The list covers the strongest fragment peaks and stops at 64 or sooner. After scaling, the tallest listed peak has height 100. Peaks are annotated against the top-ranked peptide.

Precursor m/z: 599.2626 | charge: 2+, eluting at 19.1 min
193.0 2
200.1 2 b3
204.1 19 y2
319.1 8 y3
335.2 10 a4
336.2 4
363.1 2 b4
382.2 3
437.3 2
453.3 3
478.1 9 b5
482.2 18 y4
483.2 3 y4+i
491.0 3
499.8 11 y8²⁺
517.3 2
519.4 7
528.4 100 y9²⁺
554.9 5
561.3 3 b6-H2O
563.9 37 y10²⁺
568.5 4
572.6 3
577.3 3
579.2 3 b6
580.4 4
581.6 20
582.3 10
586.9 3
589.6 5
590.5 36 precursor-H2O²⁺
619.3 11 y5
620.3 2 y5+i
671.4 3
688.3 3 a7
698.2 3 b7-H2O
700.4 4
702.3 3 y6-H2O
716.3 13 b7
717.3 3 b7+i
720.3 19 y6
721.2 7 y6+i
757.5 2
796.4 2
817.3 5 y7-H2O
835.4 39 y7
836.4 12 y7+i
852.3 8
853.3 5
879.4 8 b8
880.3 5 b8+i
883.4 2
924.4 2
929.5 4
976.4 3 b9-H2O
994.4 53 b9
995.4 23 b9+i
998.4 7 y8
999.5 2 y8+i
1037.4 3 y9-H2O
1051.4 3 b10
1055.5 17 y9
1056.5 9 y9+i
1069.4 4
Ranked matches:
* AAGYDTHYDGK (0.99)
PTMs: none; Theoretical neutral mass: 1196.5098 Da; Error: +0.7 ppm; Share of listed intensity explained: 81%; Bonds covered: 10 of 10; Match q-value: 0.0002

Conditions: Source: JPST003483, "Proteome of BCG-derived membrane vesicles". Taxonomy: Mycobacterium tuberculosis variant bovis BCG. Digestion of the proteins employed trypsin. Instrument | LTQ Orbitrap Velos Pro. Fragments were measured at unit resolution, so match them within 0.5 m/z.